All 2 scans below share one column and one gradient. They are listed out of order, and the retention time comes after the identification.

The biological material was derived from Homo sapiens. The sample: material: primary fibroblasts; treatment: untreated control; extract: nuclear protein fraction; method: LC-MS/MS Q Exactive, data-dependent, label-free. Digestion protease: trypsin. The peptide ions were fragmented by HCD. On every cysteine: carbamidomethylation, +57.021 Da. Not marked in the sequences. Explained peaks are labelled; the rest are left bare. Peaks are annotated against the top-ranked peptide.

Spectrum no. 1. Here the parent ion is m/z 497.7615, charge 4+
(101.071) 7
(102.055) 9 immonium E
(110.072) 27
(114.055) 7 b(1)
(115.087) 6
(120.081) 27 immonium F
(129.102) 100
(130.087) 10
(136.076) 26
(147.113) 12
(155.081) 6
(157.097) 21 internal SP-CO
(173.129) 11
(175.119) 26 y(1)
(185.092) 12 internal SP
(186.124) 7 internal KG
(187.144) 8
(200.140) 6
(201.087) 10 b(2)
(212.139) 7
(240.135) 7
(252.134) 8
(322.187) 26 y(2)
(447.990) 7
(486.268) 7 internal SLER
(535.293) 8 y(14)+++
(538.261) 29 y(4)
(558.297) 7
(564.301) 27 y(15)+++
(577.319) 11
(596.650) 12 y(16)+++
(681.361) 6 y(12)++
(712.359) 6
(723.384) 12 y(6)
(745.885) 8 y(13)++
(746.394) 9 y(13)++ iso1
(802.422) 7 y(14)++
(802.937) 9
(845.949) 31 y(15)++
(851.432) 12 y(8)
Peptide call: (ac)-ASPSLERPEKGAGKSEFR
Confidence in the match: near certain, 99%
Recorded at 13.5 min

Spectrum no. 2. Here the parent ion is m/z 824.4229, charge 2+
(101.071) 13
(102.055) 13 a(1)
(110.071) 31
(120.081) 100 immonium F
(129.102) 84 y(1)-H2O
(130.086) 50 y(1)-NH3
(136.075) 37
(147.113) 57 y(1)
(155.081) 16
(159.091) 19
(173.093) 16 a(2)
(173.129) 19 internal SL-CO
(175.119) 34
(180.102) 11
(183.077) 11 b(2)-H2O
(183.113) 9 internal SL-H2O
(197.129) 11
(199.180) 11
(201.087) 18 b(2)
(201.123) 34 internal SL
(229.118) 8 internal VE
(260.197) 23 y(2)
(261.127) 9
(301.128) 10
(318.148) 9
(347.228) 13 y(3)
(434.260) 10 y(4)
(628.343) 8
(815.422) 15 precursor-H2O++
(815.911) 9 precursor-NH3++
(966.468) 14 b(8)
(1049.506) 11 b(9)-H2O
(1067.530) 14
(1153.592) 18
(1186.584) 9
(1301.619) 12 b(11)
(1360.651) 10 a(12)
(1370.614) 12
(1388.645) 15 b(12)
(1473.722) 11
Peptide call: EAFFSRVETFSSLK
Confidence in the match: near certain, 99%
Recorded at 133.7 min